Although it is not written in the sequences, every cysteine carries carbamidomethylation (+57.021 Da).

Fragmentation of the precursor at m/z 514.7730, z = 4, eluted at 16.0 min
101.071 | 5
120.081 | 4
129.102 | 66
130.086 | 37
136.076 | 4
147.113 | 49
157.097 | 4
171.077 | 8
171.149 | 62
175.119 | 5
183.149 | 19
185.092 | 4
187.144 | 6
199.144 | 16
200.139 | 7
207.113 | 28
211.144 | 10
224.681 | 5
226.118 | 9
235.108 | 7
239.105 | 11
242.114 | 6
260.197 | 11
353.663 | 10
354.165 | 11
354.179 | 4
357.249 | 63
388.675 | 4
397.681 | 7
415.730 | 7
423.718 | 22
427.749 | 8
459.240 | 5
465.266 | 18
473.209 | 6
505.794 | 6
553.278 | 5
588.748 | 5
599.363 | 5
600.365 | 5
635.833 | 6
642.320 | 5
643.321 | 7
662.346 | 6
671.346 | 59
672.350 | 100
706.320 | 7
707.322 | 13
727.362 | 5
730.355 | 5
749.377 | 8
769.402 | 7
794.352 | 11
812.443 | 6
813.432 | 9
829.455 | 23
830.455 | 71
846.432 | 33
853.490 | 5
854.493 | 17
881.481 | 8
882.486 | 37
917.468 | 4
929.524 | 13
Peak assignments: 101.071: Q immonium, 129.102: y(1)-H2O, 130.086: y(1)-NH3, 147.113: y(1), 200.139: b(2), 423.718: y(8)^2, 459.240: y(9)^2, 553.278: y(11)^2, 662.346: y(6), 749.377: y(7), 846.432: y(8), 917.468: y(9)
Interpretation: AKPQQPSTLSTAPSGSENKK
Confidence in the match: fairly high, 90%
Modified residues: none
Formula: C86H146N26O32
Cleavages seen: 7 of 19
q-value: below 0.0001
Neutral mass: 2055.063 Da
Another precursor seems to contribute: VVSNRDPLK/2 at m/z 514.30, with 199.144: b(2), 260.197: y(2), 357.249: y(3), 671.346: b(6), 829.455: y(7), 881.481: b(8)

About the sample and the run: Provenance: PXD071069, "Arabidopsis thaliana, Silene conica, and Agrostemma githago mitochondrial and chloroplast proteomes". Experimental condition: organism: Arabidopsis thaliana; strain: Col-0; material: purified chloroplasts from rosette leaves; time: about 9 weeks after sowing; medium: potting mix, short day (10 h light); extract: PreOmics iST lysis, S-trap tryptic digest. Peptides were produced with trypsin as the protease. Instrument used: Q Exactive HF. Fragmentation used: HCD.